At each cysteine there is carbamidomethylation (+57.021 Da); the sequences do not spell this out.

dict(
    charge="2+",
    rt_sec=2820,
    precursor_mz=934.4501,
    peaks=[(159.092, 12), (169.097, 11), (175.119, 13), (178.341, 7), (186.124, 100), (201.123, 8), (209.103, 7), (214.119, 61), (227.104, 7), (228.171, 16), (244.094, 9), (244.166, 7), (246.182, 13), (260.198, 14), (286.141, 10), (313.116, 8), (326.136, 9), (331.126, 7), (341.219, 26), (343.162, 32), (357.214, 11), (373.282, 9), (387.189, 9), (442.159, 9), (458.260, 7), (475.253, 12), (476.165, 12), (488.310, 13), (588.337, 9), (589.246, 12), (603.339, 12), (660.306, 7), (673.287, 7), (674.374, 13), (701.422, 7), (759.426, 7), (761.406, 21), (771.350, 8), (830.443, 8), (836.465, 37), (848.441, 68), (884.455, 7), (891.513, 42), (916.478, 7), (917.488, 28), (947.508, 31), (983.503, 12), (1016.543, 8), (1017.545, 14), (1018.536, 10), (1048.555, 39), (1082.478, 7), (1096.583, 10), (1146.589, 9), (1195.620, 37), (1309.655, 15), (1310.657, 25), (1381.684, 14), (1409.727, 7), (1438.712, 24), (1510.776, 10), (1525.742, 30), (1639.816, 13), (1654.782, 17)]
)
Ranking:
1) NVESGGEFTVSSADDILK 0.99
Modified residues: none
Chemical formula: C79H126N20O32
Calculated monoisotopic mass: 1866.8847 Da
Precursor error: +0.5 ppm
Bond coverage: 14 of 17
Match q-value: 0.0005
Ion assignments:
a2 186.124
TV internal 201.123
b2 214.119
GGE internal 244.094
y2 260.198
b3-NH3 326.136
ESGG internal 331.126
b3 343.162
y3 373.282
y4 488.310
y5 603.339
b7 673.287
y6 674.374
y7 761.406
y8 848.441
y9 947.508
y10 1048.555
y11 1195.620
y13 1381.684
y14 1438.712
y15 1525.742
y16 1654.782

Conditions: The sample analysed here came from Arabidopsis thaliana. Enzyme used for proteolysis: trypsin. The instrument was Orbitrap Fusion Lumos, and the fragmentation method was HCD.